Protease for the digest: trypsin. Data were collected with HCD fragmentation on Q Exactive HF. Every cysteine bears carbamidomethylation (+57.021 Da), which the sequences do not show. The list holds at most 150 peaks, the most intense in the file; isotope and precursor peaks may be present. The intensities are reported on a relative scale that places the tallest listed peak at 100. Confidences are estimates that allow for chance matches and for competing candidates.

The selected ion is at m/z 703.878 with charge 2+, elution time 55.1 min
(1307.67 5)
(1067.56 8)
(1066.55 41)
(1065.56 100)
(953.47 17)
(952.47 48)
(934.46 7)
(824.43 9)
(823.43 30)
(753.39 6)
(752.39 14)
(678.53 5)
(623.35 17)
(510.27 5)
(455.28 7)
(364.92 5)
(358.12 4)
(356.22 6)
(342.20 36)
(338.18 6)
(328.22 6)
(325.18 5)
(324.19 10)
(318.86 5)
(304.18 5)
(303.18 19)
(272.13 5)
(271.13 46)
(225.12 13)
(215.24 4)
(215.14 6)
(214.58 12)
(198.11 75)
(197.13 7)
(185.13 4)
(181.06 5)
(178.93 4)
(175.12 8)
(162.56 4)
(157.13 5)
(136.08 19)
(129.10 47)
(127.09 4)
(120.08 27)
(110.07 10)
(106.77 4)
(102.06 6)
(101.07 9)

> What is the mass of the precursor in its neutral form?
From (m/z − 1.00728) × 2 we get 1405.741 Da.

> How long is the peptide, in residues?
11 residues in total.

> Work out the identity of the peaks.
[(175.12, "y1+ +R"), (338.18, "y2+ +Y"), (510.27, "y4+ +AT"), (623.35, "y5+ +I"), (752.39, "y6+ +E"), (823.43, "y7+ +A"), (952.47, "y8+ +E"), (1065.56, "y9+ +L"), (1307.67, "y10+ +K(+114.03)"), (342.20, "b2+ +VK(+114.03)"), (455.28, "b3+ +L"), (303.18, "y5-H2O++"), (934.46, "y8-H2O+"), (324.19, "b2-H2O+"), (325.18, "b2-NH3+"), (157.13, "int IA-CO"), (185.13, "int IA"), (328.22, "int K(+114.03)L-CO"), (356.22, "int K(+114.03)L"), (102.06, "immonium E"), (136.08, "immonium Y"), (753.39, "y6+ M+1"), (824.43, "y7+ M+1"), (953.47, "y8+ M+1"), (1066.55, "y9+ M+1"), (1067.56, "y9+ M+2")]

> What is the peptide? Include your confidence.
VK(+114.03)LEAEIATYR
Chance of being right: 0.90

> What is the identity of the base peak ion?
Assignment for m/z 1065.56: y9+, i.e. the last 9 residues (LEAEIATYR), charge 1+.

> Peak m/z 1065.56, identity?
Peak m/z 1065.56 -> y9+: the last 9 residues (LEAEIATYR), charge 1+.

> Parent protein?
Keratin, type I cytoskeletal 18 (Krt18, P05784), residues 364 to 374.